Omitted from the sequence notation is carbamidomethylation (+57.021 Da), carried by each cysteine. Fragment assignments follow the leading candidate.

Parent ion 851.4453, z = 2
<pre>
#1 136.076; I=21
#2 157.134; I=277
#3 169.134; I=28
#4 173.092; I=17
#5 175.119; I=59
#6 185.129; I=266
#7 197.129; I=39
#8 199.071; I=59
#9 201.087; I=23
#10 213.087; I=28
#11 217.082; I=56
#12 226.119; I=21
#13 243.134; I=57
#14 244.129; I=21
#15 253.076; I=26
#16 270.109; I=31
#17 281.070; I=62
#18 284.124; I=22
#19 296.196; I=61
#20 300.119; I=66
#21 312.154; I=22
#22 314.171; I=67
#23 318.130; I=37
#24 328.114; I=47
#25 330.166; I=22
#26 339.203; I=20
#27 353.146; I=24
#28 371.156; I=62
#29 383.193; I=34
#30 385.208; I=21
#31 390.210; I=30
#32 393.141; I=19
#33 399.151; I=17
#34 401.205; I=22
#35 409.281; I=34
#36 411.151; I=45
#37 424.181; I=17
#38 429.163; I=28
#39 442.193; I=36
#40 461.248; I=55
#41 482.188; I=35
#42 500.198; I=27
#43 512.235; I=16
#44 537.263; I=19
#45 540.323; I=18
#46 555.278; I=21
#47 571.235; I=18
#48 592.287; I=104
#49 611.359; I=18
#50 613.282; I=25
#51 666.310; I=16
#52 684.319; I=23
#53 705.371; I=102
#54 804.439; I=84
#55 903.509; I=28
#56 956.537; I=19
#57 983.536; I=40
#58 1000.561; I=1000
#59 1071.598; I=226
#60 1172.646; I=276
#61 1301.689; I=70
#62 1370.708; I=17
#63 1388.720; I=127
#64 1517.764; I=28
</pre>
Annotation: y1 175.12, y3 390.21, y4 461.25, y5 592.29, y6 705.37, y7 804.44, y8 903.51, y9 1000.56, y10 1071.60, y11 1172.65, y12 1301.69, y13 1388.72, y14 1517.76, b2 185.13, b3 314.17, b4 401.21, y9-NH3 983.54, y13-H2O 1370.71, b4-H2O 383.19, b5-H2O 512.24, b6-H2O 613.28, b7-H2O 684.32, a2 157.13, PV-CO internal 169.13, TA internal 173.09, PV internal 197.13, ES-H2O internal 199.07, ES internal 217.08, LE internal 243.13, PVV internal 296.20, SET-H2O internal 300.12, LES-H2O internal 312.15, SET internal 318.13, LES internal 330.17, PVVI internal 409.28, PVVIM internal 540.32, PVVIMA internal 611.36
Candidate peptides:
  ALESETAPVVIMATNR | 99%
Mods: none; Calculated monoisotopic mass: 1700.8767 Da; Taxon: Spodoptera frugiperda; Order not shown by the fragments: A1-L2, T14-N15

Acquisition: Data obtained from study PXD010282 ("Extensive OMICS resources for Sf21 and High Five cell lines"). The study's record names Spodoptera frugiperda and Trichoplusia ni. The protease used was trypsin. Processing: isotope clusters collapsed and converted to charge 1; other peaks left as measured.